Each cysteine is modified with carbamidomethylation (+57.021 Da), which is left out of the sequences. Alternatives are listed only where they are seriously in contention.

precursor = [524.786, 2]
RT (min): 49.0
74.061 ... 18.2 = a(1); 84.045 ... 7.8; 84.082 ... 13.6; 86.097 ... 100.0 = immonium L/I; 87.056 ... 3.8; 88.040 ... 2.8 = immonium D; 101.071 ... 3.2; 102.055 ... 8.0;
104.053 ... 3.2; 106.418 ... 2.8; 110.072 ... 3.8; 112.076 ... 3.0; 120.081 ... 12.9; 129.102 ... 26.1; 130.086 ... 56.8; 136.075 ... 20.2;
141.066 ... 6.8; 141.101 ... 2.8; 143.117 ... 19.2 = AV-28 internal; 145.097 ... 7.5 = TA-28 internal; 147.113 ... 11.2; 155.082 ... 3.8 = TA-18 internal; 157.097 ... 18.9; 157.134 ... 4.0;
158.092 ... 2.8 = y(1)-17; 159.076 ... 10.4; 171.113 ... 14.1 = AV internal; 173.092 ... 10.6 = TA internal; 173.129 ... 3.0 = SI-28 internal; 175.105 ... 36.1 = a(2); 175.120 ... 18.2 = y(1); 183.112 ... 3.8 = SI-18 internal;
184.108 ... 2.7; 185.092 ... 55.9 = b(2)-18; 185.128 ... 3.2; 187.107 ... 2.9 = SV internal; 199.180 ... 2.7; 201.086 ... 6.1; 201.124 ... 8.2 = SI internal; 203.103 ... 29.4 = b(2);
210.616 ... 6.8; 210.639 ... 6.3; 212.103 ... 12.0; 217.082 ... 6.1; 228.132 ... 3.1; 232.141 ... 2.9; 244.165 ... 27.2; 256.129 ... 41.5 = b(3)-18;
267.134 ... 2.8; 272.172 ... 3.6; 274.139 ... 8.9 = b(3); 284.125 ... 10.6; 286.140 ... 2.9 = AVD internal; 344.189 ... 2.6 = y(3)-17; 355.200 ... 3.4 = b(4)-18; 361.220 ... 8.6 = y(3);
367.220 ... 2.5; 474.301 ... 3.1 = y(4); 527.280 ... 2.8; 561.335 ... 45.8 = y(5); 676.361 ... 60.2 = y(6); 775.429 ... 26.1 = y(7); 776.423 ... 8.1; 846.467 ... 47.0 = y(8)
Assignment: TTAVDSISVR (0.99)
PTMs: none | Elemental formula: C43H77N13O17 | Explained intensity: 64% | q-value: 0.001 | Order not fixed by the main ion series: S8-V9

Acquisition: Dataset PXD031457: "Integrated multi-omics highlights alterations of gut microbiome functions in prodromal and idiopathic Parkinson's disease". Conditions of this sample: organism: human gut metagenome; material: feces; clinical group: idiopathic REM sleep behaviour disorder. Protease used: trypsin. The mass spectrometer was Q Exactive HF.